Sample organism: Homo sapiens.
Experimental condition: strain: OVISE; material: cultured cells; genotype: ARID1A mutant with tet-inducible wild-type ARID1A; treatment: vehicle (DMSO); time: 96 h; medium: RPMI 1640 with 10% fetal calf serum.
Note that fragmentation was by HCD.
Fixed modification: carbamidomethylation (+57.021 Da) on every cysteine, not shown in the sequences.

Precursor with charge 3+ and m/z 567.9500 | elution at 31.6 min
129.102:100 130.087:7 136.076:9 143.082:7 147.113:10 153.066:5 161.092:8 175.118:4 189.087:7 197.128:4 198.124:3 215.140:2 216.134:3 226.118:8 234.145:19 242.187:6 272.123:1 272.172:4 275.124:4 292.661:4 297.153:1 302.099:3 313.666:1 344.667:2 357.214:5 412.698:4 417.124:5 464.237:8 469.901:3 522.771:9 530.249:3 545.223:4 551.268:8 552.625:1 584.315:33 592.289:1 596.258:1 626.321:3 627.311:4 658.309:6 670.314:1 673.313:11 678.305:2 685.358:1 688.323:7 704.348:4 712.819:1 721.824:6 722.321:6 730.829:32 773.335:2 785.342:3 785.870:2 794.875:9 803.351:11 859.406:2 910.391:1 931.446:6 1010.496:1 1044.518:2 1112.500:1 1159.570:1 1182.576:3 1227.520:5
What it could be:
* IKDGEDLKDHSTESK, 99%
Mods: none
Chemical formula: C70H116N20O29
Calculated monoisotopic mass: 1700.8217 Da
Mass error: +3.8 ppm
Matched intensity: 68%
Source protein: LIM domain and actin-binding protein 1 (LIMA1, Q9UHB6)
Taxon: Homo sapiens
Measured neutral mass: 1700.828 Da
Annotation:
129.102 100 y1-H2O+
130.087 7 y1-NH3+
136.076 9 none
143.082 7 none
147.113 10 y1+
153.066 5 none
161.092 8 int. ST-CO
175.118 4 none
189.087 7 int. ST
197.128 4 none
198.124 3 none
215.140 2 none
216.134 3 y2-H2O+
226.118 8 none
234.145 19 y2+
242.187 6 b2+
272.123 1 none
272.172 4 none
275.124 4 none
292.661 4 none
297.153 1 none
302.099 3 int. DGE
313.666 1 none
344.667 2 y6++
357.214 5 b3+
412.698 4 none
417.124 5 int. DGED
464.237 8 y4+
469.901 3 none
522.771 9 y9++
530.249 3 y14+++
545.223 4 none
551.268 8 y5+
552.625 1 none
584.315 33 none
592.289 1 none
596.258 1 none
626.321 3 none
627.311 4 none
658.309 6 b6+
670.314 1 y6-H2O+
673.313 11 y12++
678.305 2 none
685.358 1 none
688.323 7 y6+
704.348 4 none
712.819 1 none
721.824 6 y13-H2O++
722.321 6 y13-NH3++
730.829 32 y13++
773.335 2 none
785.342 3 y7-H2O+
785.870 2 y14-H2O++
794.875 9 y14++
803.351 11 y7+
859.406 2 none
910.391 1 none
931.446 6 y8+
1010.496 1 none
1044.518 2 none
1112.500 1 none
1159.570 1 y10+
1182.576 3 none
1227.520 5 none